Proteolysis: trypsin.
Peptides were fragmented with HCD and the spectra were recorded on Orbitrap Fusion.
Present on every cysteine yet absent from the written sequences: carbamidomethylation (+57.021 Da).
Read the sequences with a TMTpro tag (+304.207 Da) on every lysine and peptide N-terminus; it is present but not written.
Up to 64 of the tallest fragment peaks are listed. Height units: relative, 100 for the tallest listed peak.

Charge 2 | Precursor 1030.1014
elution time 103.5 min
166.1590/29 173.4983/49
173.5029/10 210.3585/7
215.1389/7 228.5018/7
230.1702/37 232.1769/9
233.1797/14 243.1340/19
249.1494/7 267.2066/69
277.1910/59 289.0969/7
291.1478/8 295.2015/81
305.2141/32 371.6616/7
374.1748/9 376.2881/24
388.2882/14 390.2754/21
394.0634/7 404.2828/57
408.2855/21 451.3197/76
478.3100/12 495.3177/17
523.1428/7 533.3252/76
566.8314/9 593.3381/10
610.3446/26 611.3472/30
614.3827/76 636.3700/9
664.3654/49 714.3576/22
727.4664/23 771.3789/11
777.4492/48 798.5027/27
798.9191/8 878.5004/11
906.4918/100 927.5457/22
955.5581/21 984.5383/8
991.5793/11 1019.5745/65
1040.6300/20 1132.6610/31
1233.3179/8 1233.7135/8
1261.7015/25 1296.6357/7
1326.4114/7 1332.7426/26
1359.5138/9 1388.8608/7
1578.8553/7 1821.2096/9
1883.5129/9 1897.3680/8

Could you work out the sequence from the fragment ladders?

With a charge of 2+, the precursor at m/z 1030.1014 amounts to 2058.188 Da as a neutral molecule.

y series | from C-terminus | start H2O + H+ (19.018):
y1 451.3197: +432.3019 = K(+304.21)
y2 614.3827: +163.0630 = Y
y3 727.4664: +113.0837 = L/I
y4 798.5027: +71.0363 = A
y5 927.5457: +129.0430 = E
y6 1040.6300: +113.0843 = L/I
How far from the last y ion to MH+? 1018.57 = a stretch of undetermined residues

b series | from N-terminus | start H+ (1.007):
b1 404.2828: +403.2755 = V with the terminal +304.21
b2 533.3252: +129.0424 = E
b3 664.3654: +131.0402 = M
b4 777.4492: +113.0838 = L/I
b5 906.4918: +129.0426 = E
b6 1019.5745: +113.0827 = L/I
b7 1132.6610: +113.0865 = L/I
b8 1261.7015: +129.0405 = E
b9 1332.7426: +71.0411 = A
MH+ minus water minus the last b ion: 708.44 = a stretch of undetermined residues

Peptide: VEMLEIIEAIYK | calculated mass: 2058.193 Da. The mass differences alone cannot distinguish L from I.

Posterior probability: 99%
Identified fragments:
215.1389: int. LE-CO
243.1340: int. LE
305.2141: cleaved tag
374.1748: int. EML
376.2881: a1
404.2828: b1
451.3197: y1
533.3252: b2
614.3827: y2
636.3700: a3
664.3654: b3
727.4664: y3
777.4492: b4
798.5027: y4
878.5004: a5
906.4918: b5
927.5457: y5
991.5793: a6
1019.5745: b6
1040.6300: y6
1132.6610: b7
1233.7135: a8
1261.7015: b8
1332.7426: b9